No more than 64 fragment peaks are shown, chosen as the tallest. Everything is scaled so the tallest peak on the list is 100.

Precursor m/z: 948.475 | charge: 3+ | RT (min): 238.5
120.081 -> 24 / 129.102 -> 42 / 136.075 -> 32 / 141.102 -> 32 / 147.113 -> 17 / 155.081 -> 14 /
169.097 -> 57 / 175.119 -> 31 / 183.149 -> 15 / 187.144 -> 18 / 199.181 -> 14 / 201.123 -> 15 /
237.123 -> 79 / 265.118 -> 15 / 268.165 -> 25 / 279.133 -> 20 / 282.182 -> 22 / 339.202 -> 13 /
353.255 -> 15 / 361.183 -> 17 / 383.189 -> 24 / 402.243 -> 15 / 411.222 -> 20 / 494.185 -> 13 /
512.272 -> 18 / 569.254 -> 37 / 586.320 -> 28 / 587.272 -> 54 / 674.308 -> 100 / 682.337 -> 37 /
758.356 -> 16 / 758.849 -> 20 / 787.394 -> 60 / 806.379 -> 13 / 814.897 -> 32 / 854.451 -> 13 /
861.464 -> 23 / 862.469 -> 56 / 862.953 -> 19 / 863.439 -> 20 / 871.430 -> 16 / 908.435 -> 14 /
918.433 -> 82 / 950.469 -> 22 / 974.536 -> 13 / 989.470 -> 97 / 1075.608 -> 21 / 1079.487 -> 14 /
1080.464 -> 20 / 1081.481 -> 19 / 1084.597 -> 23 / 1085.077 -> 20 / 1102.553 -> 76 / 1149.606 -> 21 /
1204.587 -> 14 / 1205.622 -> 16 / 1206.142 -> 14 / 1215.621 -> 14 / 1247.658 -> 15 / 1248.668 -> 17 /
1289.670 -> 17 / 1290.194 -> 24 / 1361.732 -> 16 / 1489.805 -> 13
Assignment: IPGIDGEPEKVYTNDILAMLSPEGER, strong, 90%
Modified residues: none | Chemical formula: C124H199N31O43S | Calculated monoisotopic mass: 2842.4059 Da | Matched intensity: 51% | Protein match: Dynein axonemal heavy chain 6 (DNAH6, Q9C0G6) | Taxon: Homo sapiens | Observed mass: 2842.403 Da
Assignments:
136.075 immonium Y
155.081 int PG
175.119 y1
183.149 a2
201.123 int LS
237.123 int YT-CO
265.118 int YT
268.165 b3
361.183 y3
383.189 int PGID
494.185 int YTND
569.254 int PGIDGE
587.272 y5
674.308 y6
682.337 b7
787.394 y7
806.379 b15-NH3++
814.897 b15++
871.430 b16++
908.435 b9
918.433 y8
989.470 y9
1102.553 y10

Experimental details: The origin of the sample is Homo sapiens. The sample: material: ejaculated spermatozoa. Digestion of the proteins employed trypsin. Fragmentation: HCD.